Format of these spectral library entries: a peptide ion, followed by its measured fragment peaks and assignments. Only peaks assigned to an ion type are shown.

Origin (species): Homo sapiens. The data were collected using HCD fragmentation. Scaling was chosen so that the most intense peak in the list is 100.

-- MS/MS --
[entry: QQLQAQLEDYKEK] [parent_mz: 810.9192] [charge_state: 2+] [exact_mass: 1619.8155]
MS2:
  129.103 ... 24.2 [y1-H2O]
  136.077 ... 10.3 [Imm-Y]
  147.114 ... 8.4 [y1]
  239.114 ... 13.5 [b2-H2O]
  242.151 ... 15.3 [internal-QL]
  257.125 ... 37.3 [b2]
  276.157 ... 10.6 [y2]
  370.211 ... 23.5 [b3]
  567.316 ... 38.6 [y4]
  801.909 ... 88.1 [prec-H2O 2+]
  802.407 ... 100.0 [prec-NH3 2+]
  924.472 ... 20.3 [y7]
  1123.578 ... 56.5 [y9]
ID confidence: almost certain, 99%

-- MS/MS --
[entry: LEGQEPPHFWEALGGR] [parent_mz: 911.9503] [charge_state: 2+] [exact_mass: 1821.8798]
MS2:
  110.072 ... 4.4 [Imm-H]
  175.120 ... 5.6 [y1]
  186.088 ... 9.9 [internal-GQ]
  215.140 ... 8.8 [a2]
  232.141 ... 2.0 [y2]
  235.120 ... 3.3 [internal-PH]
  243.135 ... 15.0 [b2]
  258.109 ... 3.0 [internal-QE]
  285.136 ... 3.6 [internal-HF]
  289.163 ... 11.1 [y3]
  297.120 ... 6.2 [internal-EGQ-H2O]
  300.156 ... 3.3 [b3]
  315.131 ... 10.4 [internal-EGQ]
  402.247 ... 4.4 [y4]
  428.216 ... 7.8 [b4]
  444.172 ... 4.8 [internal-EGQE]
  473.284 ... 15.1 [y5]
  479.241 ... 2.2 [internal-PPHF]
  529.264 ... 3.4 [a5]
  536.771 ... 17.8 [y9 2+]
  539.245 ... 3.3 [b5-H2O]
  557.257 ... 9.8 [b5]
  585.298 ... 9.8 [y10 2+]
  602.328 ... 8.5 [y6]
  633.824 ... 100.0 [y11 2+]
  654.309 ... 2.1 [b6]
  689.339 ... 8.2 [y12-H2O 2+]
  698.345 ... 2.1 [y12 2+]
  753.863 ... 3.0 [y13-NH3 2+]
  788.407 ... 24.4 [y7]
  790.886 ... 17.8 [y14 2+]
  794.365 ... 2.6 [internal-PPHFWE]
  846.398 ... 2.0 [y15-H2O 2+]
  855.407 ... 3.8 [y15 2+]
  860.424 ... 3.1 [a8]
  888.423 ... 5.0 [b8]
  902.945 ... 4.4 [prec-H2O 2+]
  903.439 ... 8.5 [prec-NH3 2+]
  935.476 ... 21.7 [y8]
  1035.492 ... 6.7 [b9]
  1072.536 ... 9.1 [y9]
  1169.589 ... 22.3 [y10]
  1221.570 ... 2.1 [b10]
  1248.628 ... 2.7 [y11-H2O]
  1249.627 ... 3.5 [y11-H2O isotope]
  1266.642 ... 72.7 [y11]
  1350.615 ... 2.8 [b11]
  1377.675 ... 2.2 [y12-H2O]
  1395.689 ... 7.6 [y12]
  1534.739 ... 2.5 [b13]
ID confidence: almost certain, 99%

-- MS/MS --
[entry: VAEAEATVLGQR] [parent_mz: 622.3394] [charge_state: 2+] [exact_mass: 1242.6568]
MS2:
  143.119 ... 39.8 [a2]
  155.082 ... 5.2 [internal-AT-H2O]
  171.114 ... 68.6 [b2]
  173.093 ... 11.7 [internal-AT]
  173.129 ... 3.7 [internal-TV-CO]
  175.120 ... 18.1 [y1]
  183.077 ... 8.3 [internal-AE-H2O]
  201.088 ... 42.7 [internal-AE]
  201.124 ... 4.0 [internal-TV]
  272.125 ... 24.6 [internal-AEA]
  272.161 ... 4.6 [a3]
  282.147 ... 3.4 [b3-H2O]
  300.157 ... 39.8 [b3]
  303.179 ... 4.6 [y2]
  312.120 ... 9.5 [internal-EAE-H2O]
  330.131 ... 7.1 [internal-EAE]
  343.171 ... 3.2 [y3-NH3]
  360.201 ... 48.0 [y3]
  371.194 ... 15.7 [b4]
  373.172 ... 3.2 [internal-AEAT]
  401.166 ... 9.3 [internal-AEAE]
  456.262 ... 5.1 [y4-NH3]
  463.756 ... 3.2 [y9-H2O 2+]
  472.244 ... 3.9 [a5]
  473.285 ... 63.5 [y4]
  500.233 ... 5.7 [b5]
  572.354 ... 37.6 [y5]
  654.310 ... 7.0 [b7-H2O]
  673.402 ... 77.5 [y6]
  726.430 ... 8.6 [y7-H2O]
  744.439 ... 100.0 [y7]
  855.474 ... 11.3 [y8-H2O]
  873.483 ... 79.8 [y8]
  926.510 ... 8.8 [y9-H2O]
  944.520 ... 78.8 [y9]
  1055.547 ... 10.2 [y10-H2O]
  1073.564 ... 46.7 [y10]
  1144.604 ... 16.5 [y11]
ID confidence: almost certain, 99%